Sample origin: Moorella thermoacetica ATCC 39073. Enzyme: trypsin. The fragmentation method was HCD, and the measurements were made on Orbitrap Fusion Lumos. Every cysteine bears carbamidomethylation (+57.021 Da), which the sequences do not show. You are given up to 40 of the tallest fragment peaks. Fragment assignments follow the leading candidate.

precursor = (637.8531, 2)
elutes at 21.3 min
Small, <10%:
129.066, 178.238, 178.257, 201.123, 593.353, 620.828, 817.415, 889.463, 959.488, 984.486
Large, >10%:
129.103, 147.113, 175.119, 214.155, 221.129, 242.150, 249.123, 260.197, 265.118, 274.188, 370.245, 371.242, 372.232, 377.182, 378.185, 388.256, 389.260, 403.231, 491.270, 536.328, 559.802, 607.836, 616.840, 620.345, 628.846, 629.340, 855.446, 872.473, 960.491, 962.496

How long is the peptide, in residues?
10 residues long.

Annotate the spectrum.
175.119 → y1
274.188 → y2
403.231 → y3
962.496 → y8
559.802 → y9^2
872.473 → b7
855.446 → b7-17
984.486 → b8-17
628.846 → p-18^2
629.340 → p-17^2

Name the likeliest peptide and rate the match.
RRPAYLDEVR
How sure: firm

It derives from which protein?
Phosphoribosylformylglycinamidine synthase subunit PurL (purL, Q2RGU5), residues 374 to 383; number of other genes with the same peptide: 1.

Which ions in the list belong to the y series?
y1, y2, y3, y8 and y9.

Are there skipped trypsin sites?
The peptide has 1, after R1.